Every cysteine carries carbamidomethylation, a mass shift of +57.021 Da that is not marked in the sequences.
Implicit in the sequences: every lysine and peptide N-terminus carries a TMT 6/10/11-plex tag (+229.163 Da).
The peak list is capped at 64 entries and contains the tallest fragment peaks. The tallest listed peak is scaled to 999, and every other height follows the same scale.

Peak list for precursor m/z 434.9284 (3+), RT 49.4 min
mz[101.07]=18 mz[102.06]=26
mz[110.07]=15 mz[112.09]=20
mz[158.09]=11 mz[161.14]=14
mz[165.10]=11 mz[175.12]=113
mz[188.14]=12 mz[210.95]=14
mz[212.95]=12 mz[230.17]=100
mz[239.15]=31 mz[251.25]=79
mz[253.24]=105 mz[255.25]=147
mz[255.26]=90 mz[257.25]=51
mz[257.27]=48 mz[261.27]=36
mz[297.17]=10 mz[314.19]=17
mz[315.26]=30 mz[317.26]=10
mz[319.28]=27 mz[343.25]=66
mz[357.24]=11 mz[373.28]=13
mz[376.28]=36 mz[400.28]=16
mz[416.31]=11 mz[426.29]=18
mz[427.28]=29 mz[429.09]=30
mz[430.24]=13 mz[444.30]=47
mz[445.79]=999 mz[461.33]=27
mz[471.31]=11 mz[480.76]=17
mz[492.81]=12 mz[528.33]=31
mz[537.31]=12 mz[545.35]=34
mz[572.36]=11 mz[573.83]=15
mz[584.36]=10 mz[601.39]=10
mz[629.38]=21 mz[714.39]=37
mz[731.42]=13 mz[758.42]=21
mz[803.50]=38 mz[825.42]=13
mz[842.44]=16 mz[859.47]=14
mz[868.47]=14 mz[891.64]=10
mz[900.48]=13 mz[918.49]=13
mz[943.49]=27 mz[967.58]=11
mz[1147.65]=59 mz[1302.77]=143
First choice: LTQGETIRR
Confidence: 99%
Error: +1.2 ppm
Intensity explained: 31%
Cleavages seen: 7 of 8
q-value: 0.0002
Source protein: Delta(24)-sterol reductase (A0A3Q2E8B8)
Species: Cyprinodon variegatus
Precursor neutral mass: 1301.763 Da
Order taken from the database: I7-R8
Peak identities: 101.07 -> imm. Q; 102.06 -> imm. E; 112.09 -> imm. R-NH3; 158.09 -> y_1-NH3; 175.12 -> y_1; 230.17 -> whole tag; 314.19 -> y_2-NH3; 315.26 -> a_1; 343.25 -> b_1; 416.31 -> a_2; 426.29 -> b_2-H2O; 427.28 -> y_3-NH3; 430.24 -> y_7²⁺; 444.30 -> b_2; 480.76 -> y_8²⁺; 528.33 -> y_4-NH3; 545.35 -> y_4; 572.36 -> b_3; 601.39 -> a_4; 629.38 -> b_4; 714.39 -> y_6-NH3; 731.42 -> y_6; 758.42 -> b_5; 842.44 -> b_6-NH3; 859.47 -> b_6; 943.49 -> y_8-NH3; 1302.77 -> precursor

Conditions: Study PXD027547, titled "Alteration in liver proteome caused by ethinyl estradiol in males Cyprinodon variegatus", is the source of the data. Sample origin: Cyprinodon variegatus. The enzyme used for digestion was trypsin. Data acquired on LTQ Orbitrap Elite.